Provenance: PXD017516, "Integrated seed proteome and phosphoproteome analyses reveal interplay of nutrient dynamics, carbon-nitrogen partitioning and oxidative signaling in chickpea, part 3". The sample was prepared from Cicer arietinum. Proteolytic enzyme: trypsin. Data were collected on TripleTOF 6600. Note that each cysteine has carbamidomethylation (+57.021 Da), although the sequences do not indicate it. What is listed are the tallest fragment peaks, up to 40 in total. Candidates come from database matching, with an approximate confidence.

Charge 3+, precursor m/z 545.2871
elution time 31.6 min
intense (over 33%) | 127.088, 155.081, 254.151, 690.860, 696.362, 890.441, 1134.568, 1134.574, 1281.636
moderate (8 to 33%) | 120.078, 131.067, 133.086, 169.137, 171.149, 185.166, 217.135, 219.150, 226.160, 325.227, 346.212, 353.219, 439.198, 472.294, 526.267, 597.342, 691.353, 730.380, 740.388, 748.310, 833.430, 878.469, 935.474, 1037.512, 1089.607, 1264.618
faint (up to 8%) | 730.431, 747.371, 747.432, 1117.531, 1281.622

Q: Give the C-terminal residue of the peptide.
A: That is arginine (R).

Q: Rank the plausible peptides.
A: GPVVFPFGHGLSYTR (99%)

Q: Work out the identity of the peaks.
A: 120.08 Imm-F, 127.09 a2, 155.08 b2, 226.16 a3, 254.15 b3, 346.21 internal VVF, 353.22 b4, 526.27 y4, 597.34 b6, 690.86 y12++, 696.36 y6, 730.38 b14++, 740.39 y13++, 833.43 y7, 890.44 y8, 1037.51 y9, 1117.53 y10-NH3, 1134.57 y10, 1264.62 y11-NH3, 1281.64 y11

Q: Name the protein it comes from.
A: Beta-D-xylosidase 1 (LOC101495166, A0A1S2XDT5), residues 616 to 630.

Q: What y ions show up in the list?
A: y4, y6, y7, y8, y9, y10, y11, y12 and y13.

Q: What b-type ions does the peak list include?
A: b2, b3, b4, b6 and b14.

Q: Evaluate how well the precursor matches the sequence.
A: Since the calculated m/z is 545.2877, the error works out to -1.1 ppm.